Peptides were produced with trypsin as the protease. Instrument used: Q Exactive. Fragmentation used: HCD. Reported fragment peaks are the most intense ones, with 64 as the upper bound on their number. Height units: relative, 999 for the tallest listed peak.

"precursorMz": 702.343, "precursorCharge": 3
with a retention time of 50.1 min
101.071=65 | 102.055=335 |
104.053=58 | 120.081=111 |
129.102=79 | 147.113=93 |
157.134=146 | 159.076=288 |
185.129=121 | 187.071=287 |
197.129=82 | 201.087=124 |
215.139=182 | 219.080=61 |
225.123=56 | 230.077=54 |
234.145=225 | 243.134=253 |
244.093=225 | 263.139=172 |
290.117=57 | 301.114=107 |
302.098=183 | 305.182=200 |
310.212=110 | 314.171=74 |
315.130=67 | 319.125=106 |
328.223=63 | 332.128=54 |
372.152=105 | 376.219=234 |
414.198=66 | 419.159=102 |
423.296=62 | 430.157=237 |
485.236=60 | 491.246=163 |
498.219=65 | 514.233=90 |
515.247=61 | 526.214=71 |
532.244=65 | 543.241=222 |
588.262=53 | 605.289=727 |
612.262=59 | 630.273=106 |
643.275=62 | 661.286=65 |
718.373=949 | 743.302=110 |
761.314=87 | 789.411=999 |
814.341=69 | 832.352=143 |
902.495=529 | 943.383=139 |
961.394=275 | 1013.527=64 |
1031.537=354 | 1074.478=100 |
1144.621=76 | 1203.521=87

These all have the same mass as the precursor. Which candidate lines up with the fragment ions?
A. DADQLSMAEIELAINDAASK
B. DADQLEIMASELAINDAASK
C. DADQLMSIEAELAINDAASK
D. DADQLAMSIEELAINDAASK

DADQLSMAEIELAINDAASK, labeled A. How many b and y ions does each candidate match? 21 for A, 16 for B, 17 for C and 17 for D.

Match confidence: 0.99
Explained peaks:
- imm(Q), 101.071
- imm(E), 102.055
- imm(M), 104.053
- y1-H2O, 129.102
- y1, 147.113
- int LA-CO, 157.134
- a2, 159.076
- int LA, 185.129
- b2, 187.071
- int AE, 201.087
- int EI-CO, 215.139
- int SM, 219.080
- int EI-H2O, 225.123
- int ND, 230.077
- y2, 234.145
- int EI, 243.134
- int DQ, 244.093
- int SMA, 290.117
- int NDA, 301.114
- b3, 302.098
- y3, 305.182
- int AEI, 314.171
- int ADQ, 315.130
- int MAE, 332.128
- int NDAA, 372.152
- y4, 376.219
- int AIND, 414.198
- int SMAE, 419.159
- b4, 430.157
- y5, 491.246
- a5, 515.247
- b5-NH3, 526.214
- b5, 543.241
- y6-NH3, 588.262
- y6, 605.289
- b6-H2O, 612.262
- b6, 630.273
- y7, 718.373
- b7-H2O, 743.302
- b7, 761.314
- y8, 789.411
- b8-H2O, 814.341
- b8, 832.352
- y9, 902.495
- b9-H2O, 943.383
- b9, 961.394
- y10-H2O, 1013.527
- y10, 1031.537
- b10, 1074.478
- y11, 1144.621
- b11, 1203.521